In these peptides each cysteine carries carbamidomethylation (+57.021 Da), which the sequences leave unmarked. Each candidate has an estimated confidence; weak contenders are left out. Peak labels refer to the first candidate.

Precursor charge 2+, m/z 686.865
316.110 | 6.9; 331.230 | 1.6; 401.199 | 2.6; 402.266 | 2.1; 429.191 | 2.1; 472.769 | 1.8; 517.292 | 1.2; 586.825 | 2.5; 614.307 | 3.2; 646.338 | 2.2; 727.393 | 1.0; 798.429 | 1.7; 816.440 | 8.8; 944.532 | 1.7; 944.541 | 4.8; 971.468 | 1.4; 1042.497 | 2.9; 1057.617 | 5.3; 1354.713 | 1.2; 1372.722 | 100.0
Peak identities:
mz,ion
331.23,y3
402.27,y4
517.29,y5
646.34,y6
816.44,y8
944.54,y9
472.77,y9++
1057.62,y10
586.83,y11++
316.11,b3
429.19,b4
614.31,b6
727.39,b7
971.47,b9
1042.50,b10
798.43,y8-H2O
401.20,a4
1372.72,precursor
Shortlist: {"AEDIKGIEDALAK": "secure"}
Modifications: none | Elemental formula: C59H101N15O22 | Theoretical neutral mass: 1371.7246 Da | Matched intensity: 98% | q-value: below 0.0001 | Measured neutral mass: 1371.715 Da

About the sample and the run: The proteins underwent trypsin digestion.